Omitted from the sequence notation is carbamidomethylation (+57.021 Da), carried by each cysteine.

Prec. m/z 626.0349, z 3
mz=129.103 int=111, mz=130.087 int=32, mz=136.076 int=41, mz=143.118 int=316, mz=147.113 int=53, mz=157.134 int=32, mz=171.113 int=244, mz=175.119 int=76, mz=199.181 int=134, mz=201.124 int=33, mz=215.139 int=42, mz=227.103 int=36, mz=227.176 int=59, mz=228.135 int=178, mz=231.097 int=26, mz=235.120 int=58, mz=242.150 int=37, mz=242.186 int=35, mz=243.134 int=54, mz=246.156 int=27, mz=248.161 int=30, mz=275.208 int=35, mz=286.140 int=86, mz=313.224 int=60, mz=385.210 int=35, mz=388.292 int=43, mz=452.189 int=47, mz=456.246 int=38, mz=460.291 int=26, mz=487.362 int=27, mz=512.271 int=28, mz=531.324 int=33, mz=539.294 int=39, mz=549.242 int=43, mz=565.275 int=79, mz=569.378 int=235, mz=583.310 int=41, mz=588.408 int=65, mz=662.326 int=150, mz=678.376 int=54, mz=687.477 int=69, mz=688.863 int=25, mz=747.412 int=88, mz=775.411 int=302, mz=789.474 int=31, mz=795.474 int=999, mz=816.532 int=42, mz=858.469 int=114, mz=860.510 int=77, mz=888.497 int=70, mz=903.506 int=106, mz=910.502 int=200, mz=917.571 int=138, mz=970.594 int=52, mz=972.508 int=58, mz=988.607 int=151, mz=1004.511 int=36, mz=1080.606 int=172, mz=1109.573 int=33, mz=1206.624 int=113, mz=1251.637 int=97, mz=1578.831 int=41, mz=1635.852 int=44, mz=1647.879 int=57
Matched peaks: [(147.11, "y1 +K"), (275.21, "y2 +K"), (388.29, "y3 +L"), (487.36, "y4 +V"), (588.41, "y5 +T"), (687.48, "y6 +V"), (917.57, "y8 +TE"), (988.61, "y9 +A"), (662.33, "b7"), (775.41, "b8 +L"), (888.50, "b9 +I"), (129.10, "y1-H2O"), (130.09, "y1-NH3"), (970.59, "y9-H2O"), (747.41, "a8"), (286.14, "GDL internal"), (549.24, "PHAAGD internal")]
Peptide: LPHAAGDLIATEVTVLKK (prob. 99%)
Modifications: none
Elemental formula: C85H146N22O25
Mass error: -0.0 ppm
Protein match: Phosphoglycerate kinase (pgk, A0ABY3ZB14)
Organism: Streptomyces rimosus

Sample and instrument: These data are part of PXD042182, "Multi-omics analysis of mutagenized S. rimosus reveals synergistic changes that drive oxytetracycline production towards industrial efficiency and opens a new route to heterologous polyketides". Derived from Streptomyces rimosus subsp. rimosus. The sample: material: cells. Digestion enzyme: trypsin. Acquisition was done on Q Exactive HF. Peaks come from MaxQuant's processed lists, in which most multiply charged fragments are given as 1+.